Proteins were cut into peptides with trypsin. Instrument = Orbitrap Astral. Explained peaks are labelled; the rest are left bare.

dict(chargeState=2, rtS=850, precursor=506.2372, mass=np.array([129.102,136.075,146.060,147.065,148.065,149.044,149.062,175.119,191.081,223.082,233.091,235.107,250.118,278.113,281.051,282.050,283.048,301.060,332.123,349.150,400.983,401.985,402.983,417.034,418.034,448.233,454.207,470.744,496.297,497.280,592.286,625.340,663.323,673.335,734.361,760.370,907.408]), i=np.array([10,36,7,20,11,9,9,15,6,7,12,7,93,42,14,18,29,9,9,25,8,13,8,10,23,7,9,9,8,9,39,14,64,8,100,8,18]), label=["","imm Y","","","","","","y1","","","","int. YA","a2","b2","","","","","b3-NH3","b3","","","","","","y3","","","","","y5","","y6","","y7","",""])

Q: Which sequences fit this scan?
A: NYAAGSLC[Carbamidomethyl]R 99%

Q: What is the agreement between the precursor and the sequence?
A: theoretical_mz=506.2375; error=-0.5 ppm.

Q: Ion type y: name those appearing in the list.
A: y1, y3, y5, y6 and y7.